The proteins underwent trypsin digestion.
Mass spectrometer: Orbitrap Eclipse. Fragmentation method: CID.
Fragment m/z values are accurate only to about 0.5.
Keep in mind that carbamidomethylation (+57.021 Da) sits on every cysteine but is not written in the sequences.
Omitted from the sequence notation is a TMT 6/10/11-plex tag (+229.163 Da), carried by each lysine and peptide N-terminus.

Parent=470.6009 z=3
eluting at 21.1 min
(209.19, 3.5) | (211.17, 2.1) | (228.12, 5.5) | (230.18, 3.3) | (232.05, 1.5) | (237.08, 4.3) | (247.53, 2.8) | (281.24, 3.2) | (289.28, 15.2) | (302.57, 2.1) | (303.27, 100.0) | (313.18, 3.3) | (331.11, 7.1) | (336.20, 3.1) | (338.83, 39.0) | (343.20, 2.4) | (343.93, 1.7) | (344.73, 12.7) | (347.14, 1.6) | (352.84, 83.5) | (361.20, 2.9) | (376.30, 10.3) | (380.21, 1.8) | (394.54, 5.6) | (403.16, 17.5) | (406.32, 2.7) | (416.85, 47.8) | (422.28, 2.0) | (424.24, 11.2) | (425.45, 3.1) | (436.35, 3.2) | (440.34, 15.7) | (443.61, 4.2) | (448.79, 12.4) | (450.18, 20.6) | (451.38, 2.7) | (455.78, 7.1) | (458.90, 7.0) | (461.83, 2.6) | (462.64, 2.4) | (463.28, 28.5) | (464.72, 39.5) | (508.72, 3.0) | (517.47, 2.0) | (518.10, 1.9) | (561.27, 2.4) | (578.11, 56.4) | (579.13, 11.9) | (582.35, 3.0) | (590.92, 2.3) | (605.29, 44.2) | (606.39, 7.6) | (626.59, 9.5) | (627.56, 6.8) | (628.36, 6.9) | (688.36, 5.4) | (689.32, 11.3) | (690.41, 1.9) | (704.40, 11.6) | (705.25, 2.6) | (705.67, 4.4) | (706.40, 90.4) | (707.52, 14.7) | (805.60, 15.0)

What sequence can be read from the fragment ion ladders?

At charge 3+, a precursor m/z of 470.6009 gives a neutral mass of 1408.781 Da.

y-ion series, C-terminus onward, starting at 19.018 (water plus a proton):
y1 376.30: +357.28 = K(+229.16)
y2 463.28: +86.98 = S
y4 706.40: +243.12 = tentatively D + Q, or E + N, or G + W, or R + S, order unknown
From the final y ion to the whole peptide (MH+): 703.39 = an unassigned stretch

In the b series, reading runs from the N-terminus and begins at a proton (1.007):
b1 331.11: +330.10 = T with the terminal +229.16
b3 605.29: +274.18 = tentatively C(+57.02) + N, or H + H, order unknown
b4 704.40: +99.11 = V

Sequence with mass gaps: T<274.18>V<243.12>SK.

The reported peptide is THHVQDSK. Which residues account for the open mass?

HH accounts for the 274.18 gap (calc. 274.118).
QD accounts for the 243.12 gap (calc. 243.086).
Peptide mass: 1408.783 Da (calculated).

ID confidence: 99%
Fragment ions:
303.27: a1 or b3^2
706.40: y4
352.84: b4^2
416.85: b5^2
605.29: b3
464.72: precursor-18^3
463.28: y2
450.18: b2-18
403.16: y5^2
440.34: a2
707.52: y4 iso1
344.73: y4-18^2
704.40: b4
689.32: y4-17
376.30: y1
606.39: b3 iso1
331.11: b1
688.36: y4-18
705.25: b4 iso1
561.27: y3-17
690.41: y4-17 iso1